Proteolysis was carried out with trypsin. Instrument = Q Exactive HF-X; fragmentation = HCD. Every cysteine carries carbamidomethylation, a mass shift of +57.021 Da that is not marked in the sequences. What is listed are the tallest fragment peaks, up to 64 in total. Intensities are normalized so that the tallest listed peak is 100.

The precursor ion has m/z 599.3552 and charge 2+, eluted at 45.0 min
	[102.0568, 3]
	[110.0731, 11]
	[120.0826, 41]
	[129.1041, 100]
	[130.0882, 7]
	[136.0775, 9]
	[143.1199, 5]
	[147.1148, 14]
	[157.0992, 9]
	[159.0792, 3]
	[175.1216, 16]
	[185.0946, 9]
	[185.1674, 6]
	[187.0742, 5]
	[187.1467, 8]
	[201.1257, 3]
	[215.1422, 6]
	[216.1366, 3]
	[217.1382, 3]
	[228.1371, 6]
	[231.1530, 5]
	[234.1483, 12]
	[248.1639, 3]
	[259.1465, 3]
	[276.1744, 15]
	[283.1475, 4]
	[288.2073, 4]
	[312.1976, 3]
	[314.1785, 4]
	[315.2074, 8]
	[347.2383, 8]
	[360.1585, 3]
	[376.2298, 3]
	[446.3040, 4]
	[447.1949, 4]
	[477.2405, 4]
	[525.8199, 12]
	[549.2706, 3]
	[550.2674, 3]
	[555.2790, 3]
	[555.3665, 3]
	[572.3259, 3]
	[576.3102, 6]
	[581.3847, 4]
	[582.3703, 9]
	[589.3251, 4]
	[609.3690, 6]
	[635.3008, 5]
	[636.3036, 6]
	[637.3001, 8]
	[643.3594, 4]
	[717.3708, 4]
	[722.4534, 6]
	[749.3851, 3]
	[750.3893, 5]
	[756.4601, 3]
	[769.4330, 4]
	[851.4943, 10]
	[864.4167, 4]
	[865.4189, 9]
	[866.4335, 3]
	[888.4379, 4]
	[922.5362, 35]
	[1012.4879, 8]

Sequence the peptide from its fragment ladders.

The neutral mass is 1196.696 Da for the 2+ precursor at m/z 599.3552.

y series, C-terminal end first, starting from the mass of water plus a proton (19.018):
y1 147.1148: +128.0970 = K
y2 234.1483: +87.0335 = S
y4 446.3040: +212.1557 = a gap consistent with L/I + V
y5 609.3690: +163.0650 = Y
y6 722.4534: +113.0844 = L/I
y7 851.4943: +129.0409 = E
y8 922.5362: +71.0419 = A
The gap from the last y ion to the whole peptide (MH+) is 275.17, which corresponds to a gap consistent with F + K

Partial sequence: [gap 275.17]AELY[gap 212.1557]SK. Read L as L or I.

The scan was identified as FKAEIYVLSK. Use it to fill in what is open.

FK accounts for the 275.17 gap (calc. 275.163).
VL accounts for the 212.1557 gap (calc. 212.152).
Total: 1196.681 Da calculated, 1196.696 Da from the precursor.

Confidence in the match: 99%
Peaks accounted for:
| m/z | ion |
|---|---|
| 102.0568 | imm(E) |
| 120.0826 | imm(F) |
| 129.1041 | y1-H2O |
| 130.0882 | y1-NH3 |
| 136.0775 | imm(Y) |
| 147.1148 | y1 |
| 216.1366 | y2-H2O |
| 234.1483 | y2 |
| 259.1465 | b2-NH3 |
| 276.1744 | b2 |
| 376.2298 | internal IYV |
| 446.3040 | y4 |
| 477.2405 | internal AEIY |
| 525.8199 | y9²⁺ |
| 609.3690 | y5 |
| 722.4534 | y6 |
| 851.4943 | y7 |
| 922.5362 | y8 |